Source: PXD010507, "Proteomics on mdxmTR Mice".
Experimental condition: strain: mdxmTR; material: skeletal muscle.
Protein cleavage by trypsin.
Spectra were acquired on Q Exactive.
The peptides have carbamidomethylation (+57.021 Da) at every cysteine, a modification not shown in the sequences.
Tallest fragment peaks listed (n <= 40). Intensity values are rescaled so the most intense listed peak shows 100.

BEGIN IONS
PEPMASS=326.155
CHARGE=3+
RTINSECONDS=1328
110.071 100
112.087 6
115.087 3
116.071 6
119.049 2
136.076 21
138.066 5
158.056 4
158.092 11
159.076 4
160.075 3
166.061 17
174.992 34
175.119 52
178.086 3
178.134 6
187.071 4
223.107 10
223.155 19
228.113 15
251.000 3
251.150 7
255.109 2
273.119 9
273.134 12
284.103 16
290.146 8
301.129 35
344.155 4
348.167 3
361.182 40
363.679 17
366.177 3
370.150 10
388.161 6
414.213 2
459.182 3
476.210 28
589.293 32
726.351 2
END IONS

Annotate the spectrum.
110.071 → imm(H)
112.087 → imm(R-NH3)
136.076 → imm(Y)
158.092 → y1-NH3
159.076 → internal DA-CO
175.119 → y1
187.071 → internal DA
223.107 → a2
223.155 → internal HI-CO
251.150 → internal HI
273.119 → y2-NH3
273.134 → internal YH-CO
290.146 → y2
301.129 → internal YH
344.155 → b6 2+
361.182 → y3
363.679 → y6 2+
366.177 → internal HID
370.150 → b3-H2O
388.161 → b3
414.213 → internal YHI
459.182 → y4-NH3
476.210 → y4
589.293 → y5
726.351 → y6

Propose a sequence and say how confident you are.
SYHIDADR (99%)

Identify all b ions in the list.
b3 and b6.

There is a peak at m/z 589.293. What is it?
m/z 589.293 is y5: the last 5 residues (IDADR), charge 1+.

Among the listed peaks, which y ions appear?
y1, y2, y3, y4, y5 and y6.

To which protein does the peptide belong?
AMP deaminase 1 (Ampd1, Q3V1D3), residues 320 to 327.